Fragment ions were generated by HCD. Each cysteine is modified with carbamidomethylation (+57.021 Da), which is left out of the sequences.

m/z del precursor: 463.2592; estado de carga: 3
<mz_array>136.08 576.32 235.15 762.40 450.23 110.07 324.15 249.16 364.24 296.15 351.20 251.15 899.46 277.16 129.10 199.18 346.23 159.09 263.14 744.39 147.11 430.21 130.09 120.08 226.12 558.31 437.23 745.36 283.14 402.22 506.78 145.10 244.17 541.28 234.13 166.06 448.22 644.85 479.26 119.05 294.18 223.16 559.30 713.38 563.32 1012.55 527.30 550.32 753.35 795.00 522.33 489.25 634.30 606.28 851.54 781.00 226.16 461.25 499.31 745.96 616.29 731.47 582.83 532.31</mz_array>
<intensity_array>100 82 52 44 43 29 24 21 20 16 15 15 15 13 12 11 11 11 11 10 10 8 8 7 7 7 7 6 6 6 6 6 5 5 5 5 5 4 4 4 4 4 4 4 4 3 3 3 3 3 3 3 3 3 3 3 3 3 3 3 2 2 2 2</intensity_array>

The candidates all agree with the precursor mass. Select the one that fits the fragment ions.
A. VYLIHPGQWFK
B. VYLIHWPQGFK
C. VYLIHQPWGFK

B, sequence VYLIHWPQGFK. Matched b and y ions: 10 for A, 13 for B and 11 for C.

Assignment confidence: 0.99
Peak annotations:
  110.07 H immonium
  120.08 F immonium
  129.10 y1-H2O+
  130.09 y1-NH3+
  136.08 Y immonium
  147.11 y1+
  159.09 W immonium
  223.16 internal IH-CO
  226.12 internal PQ
  235.15 a2+
  251.15 internal IH
  263.14 b2+
  277.16 y2-NH3+
  283.14 internal PQG
  294.18 y2+
  296.15 internal HW-CO
  324.15 internal HW
  351.20 y3+
  364.24 internal LIH
  430.21 internal PQGF
  437.23 internal IHW
  450.23 y7++
  461.25 y4-H2O+
  479.26 y4+
  506.78 y8++
  527.30 internal YLIH
  550.32 internal LIHW
  563.32 y9++
  576.32 y5+
  644.85 y10++
  762.40 y6+
  899.46 y7+
  1012.55 y8+